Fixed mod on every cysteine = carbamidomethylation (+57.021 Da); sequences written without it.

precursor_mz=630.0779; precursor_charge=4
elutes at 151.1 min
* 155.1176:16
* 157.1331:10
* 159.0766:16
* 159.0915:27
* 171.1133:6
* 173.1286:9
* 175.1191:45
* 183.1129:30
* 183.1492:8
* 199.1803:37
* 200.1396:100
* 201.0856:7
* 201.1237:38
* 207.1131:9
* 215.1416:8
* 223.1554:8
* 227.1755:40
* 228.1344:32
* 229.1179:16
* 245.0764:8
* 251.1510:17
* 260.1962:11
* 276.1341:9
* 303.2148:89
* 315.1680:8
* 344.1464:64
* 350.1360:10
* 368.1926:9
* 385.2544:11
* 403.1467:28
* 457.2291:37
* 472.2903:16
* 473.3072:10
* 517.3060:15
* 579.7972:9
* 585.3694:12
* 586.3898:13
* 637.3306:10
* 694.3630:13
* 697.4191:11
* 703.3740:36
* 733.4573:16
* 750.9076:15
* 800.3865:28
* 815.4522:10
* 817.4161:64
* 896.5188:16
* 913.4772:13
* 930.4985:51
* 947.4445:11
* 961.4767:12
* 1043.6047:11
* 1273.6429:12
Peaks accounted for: 159.0766 -> internal SA, 173.1286 -> internal IS-28, 175.1191 -> y1, 183.1129 -> internal IS-18, 199.1803 -> internal IL-28, 200.1396 -> a2, 201.0856 -> internal AE, 201.1237 -> internal IS, 227.1755 -> internal IL, 228.1344 -> b2, 229.1179 -> internal LD, 245.0764 -> internal ED, 276.1341 -> internal FQ, 303.2148 -> y2, 315.1680 -> b3, 344.1464 -> internal LDD, 368.1926 -> b4-18, 403.1467 -> internal SAED, 457.2291 -> internal LLDD, 517.3060 -> y4, 637.3306 -> y11^2+, 703.3740 -> y6, 800.3865 -> y7-17, 817.4161 -> y7, 913.4772 -> y8-17, 930.4985 -> y8, 1273.6429 -> y11
Match: NISAEDFQILLDDILNADVDKR
Reliability: 0.90
Runners-up: none found
Matched intensity: 73% | Bond coverage: 9 of 21 | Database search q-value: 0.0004 | Neutral mass: 2516.282 Da | Residues the ladder does not order: N1-I2, A4-L11, D12-I14, A17-D18, V19-D20

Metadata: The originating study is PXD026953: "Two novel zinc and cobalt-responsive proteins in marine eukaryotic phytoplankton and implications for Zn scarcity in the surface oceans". Recorded for this sample: organism: Thalassiosira pseudonana; strain: CCMP1335; material: whole cells; treatment: cobalt added (no zinc); time: log phase; medium: EDTA-buffered trace metal seawater medium. For digestion, trypsin was used. Instrument | Q Exactive.